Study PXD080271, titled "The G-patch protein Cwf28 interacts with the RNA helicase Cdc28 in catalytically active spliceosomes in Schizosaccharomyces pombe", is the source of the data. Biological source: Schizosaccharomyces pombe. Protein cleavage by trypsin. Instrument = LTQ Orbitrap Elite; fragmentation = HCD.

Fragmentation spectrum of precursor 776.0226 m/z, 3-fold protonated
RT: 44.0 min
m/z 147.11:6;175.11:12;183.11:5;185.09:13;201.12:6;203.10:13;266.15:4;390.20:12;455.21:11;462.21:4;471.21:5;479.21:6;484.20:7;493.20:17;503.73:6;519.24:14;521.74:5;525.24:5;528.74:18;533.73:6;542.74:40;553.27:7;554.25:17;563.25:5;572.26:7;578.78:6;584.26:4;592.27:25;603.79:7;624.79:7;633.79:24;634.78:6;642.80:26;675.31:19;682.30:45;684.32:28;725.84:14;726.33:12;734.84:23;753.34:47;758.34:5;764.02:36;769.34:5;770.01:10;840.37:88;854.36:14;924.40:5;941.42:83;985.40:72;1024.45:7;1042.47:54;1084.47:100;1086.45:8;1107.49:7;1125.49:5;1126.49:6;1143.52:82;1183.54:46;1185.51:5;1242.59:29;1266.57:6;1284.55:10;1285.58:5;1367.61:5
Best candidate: TTNVHGDEMVVTTTSAYENEK - 99%
Molecular formula: C96H152N26O39S
Mass error: +1.2 ppm
Share of listed intensity explained: 81%
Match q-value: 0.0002
Protein: Pre-mRNA-splicing factor spp42 (spp42, O14187)
Peak labels:
- y1+, 147.11
- a2+, 175.11
- VT-H2O internal, 183.11
- b2-H2O+, 185.09
- VT internal, 201.12
- b2+, 203.10
- y3+, 390.20
- y8-H2O++, 462.21
- y8++, 471.21
- b9-H2O++, 484.20
- b9++, 493.20
- y4+, 519.24
- y9++, 521.74
- b10-H2O++, 533.73
- b10++, 542.74
- b5+, 553.27
- y10-H2O++, 563.25
- y10++, 572.26
- b11++, 592.27
- b12-H2O++, 633.79
- b12++, 642.80
- y5+, 682.30
- b13-H2O++, 684.32
- b14-H2O++, 734.84
- y6+, 753.34
- p-H2O+++, 770.01
- y7+, 840.37
- b8+, 854.36
- y8-NH3+, 924.40
- y8+, 941.42
- b9+, 985.40
- y9-H2O+, 1024.45
- y9+, 1042.47
- b10+, 1084.47
- y10-NH3+, 1126.49
- y10+, 1143.52
- b11+, 1183.54
- y11+, 1242.59
- b12-H2O+, 1266.57